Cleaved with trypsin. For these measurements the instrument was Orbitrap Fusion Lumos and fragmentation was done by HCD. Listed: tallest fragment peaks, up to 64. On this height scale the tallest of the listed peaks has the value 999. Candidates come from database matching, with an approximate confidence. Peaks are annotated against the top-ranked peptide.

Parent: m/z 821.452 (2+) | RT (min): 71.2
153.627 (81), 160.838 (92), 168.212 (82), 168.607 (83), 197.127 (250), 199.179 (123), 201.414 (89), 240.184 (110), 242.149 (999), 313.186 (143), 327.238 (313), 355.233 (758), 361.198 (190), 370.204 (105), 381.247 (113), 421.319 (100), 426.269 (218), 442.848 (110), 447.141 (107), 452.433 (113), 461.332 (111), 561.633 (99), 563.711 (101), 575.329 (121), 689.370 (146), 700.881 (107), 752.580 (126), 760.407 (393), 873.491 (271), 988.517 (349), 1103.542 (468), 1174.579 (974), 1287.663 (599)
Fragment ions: [(575.329, "y4"), (689.370, "y5 +N"), (760.407, "y6 +A"), (873.491, "y7 +L"), (988.517, "y8 +D"), (1103.542, "y9 +D"), (1174.579, "y10 +A"), (1287.663, "y11 +I"), (700.881, "y12^2+ +I"), (242.149, "b3 +GAL"), (355.233, "b4 +I"), (327.238, "a4")]
Possible sequences:
#1 GALIIADDLANTVWR[Methyl]	45%
#2 none of these	55%